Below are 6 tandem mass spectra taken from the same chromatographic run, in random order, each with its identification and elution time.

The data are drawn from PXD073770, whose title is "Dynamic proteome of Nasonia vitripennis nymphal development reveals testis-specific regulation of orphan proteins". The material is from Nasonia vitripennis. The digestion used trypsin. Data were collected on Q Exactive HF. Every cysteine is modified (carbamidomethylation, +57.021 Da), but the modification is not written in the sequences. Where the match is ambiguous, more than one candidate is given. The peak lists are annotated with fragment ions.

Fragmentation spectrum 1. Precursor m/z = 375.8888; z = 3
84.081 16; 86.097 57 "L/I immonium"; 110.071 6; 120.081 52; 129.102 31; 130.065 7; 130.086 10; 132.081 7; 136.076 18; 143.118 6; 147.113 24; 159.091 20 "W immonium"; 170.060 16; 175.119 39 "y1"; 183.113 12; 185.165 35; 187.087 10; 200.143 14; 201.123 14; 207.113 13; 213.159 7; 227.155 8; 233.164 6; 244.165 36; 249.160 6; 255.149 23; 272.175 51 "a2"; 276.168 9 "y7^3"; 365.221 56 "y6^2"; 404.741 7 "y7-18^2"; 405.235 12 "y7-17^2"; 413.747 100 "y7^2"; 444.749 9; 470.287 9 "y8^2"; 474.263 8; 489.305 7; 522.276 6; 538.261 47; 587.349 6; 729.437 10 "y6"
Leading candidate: WIPPSTIRR, confident, 99%
RT: 34.8 min

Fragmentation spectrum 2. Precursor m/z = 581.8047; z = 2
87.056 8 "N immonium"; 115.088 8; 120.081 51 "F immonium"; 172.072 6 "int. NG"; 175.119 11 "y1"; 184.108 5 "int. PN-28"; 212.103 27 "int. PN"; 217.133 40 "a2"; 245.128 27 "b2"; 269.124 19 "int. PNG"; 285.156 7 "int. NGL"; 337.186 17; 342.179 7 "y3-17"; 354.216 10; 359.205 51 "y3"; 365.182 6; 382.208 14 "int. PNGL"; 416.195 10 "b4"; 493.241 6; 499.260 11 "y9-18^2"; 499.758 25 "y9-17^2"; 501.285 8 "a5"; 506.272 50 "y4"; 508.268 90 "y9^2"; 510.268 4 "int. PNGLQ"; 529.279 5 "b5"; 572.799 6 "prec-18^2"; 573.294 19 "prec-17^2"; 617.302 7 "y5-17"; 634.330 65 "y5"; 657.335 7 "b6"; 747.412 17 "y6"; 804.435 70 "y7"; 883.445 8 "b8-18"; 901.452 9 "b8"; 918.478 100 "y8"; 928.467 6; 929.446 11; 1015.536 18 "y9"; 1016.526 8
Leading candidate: FPNGLQFPSR, confident, 99%
RT: 62.5 min

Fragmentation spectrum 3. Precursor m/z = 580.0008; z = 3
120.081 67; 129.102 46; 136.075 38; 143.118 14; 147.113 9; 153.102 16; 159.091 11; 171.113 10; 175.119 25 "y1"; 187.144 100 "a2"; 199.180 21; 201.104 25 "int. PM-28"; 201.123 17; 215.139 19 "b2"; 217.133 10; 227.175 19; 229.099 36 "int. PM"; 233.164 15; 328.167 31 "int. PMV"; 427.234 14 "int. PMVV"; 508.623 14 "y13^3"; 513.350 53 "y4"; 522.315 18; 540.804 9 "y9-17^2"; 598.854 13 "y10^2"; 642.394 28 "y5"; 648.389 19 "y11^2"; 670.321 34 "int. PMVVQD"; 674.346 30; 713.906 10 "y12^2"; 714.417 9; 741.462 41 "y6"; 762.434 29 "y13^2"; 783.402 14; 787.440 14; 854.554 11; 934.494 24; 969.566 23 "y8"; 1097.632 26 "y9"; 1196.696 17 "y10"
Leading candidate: TIPMVVQDIVEPLKR, confident, 99%
RT: 79.0 min

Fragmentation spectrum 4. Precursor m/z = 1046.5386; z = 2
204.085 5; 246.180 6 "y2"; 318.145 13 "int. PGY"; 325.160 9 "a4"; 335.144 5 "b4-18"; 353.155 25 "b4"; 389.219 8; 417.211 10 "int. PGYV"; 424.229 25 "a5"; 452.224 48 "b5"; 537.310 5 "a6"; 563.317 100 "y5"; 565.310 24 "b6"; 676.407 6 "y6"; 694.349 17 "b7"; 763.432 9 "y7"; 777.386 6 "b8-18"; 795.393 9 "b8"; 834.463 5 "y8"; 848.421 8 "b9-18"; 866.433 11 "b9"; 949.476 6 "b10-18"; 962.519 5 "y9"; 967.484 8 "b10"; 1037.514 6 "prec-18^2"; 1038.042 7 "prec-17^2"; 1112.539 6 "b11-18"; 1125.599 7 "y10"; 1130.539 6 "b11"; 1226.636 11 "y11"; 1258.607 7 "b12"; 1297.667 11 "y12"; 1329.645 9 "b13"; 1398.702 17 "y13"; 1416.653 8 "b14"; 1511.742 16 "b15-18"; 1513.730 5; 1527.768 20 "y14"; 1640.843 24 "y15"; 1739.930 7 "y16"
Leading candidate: AGSHVIETATYQASIPGYVK, confident, 99%
RT: 53.5 min

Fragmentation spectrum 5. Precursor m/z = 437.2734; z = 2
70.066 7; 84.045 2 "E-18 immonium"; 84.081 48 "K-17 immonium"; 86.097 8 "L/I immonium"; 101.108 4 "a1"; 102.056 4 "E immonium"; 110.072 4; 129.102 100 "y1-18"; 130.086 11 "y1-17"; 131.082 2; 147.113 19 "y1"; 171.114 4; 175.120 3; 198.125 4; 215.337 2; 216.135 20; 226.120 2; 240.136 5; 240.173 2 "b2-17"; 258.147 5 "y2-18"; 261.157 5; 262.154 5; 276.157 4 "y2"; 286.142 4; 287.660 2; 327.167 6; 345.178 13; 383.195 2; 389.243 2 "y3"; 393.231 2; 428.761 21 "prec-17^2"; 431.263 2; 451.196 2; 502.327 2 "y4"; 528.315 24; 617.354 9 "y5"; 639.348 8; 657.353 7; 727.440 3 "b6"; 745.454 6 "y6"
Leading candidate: KKDILEK, confident, 99%
RT: 8.6 min

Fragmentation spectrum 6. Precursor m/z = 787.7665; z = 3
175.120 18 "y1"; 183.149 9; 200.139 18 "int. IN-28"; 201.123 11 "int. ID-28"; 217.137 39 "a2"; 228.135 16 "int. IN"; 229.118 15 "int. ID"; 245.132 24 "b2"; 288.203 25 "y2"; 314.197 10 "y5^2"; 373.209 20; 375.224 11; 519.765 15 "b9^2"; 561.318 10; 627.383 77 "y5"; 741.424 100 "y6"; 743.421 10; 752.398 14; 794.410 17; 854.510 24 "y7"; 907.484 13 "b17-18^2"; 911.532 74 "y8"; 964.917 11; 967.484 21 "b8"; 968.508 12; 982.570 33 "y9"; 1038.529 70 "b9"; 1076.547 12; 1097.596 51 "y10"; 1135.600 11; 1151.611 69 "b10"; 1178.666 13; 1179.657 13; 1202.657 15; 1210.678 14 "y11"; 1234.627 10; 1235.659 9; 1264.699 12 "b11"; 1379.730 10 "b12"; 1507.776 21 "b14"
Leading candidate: MLLELTHEAIIDAGINPLEIR, confident, 99%
RT: 84.9 min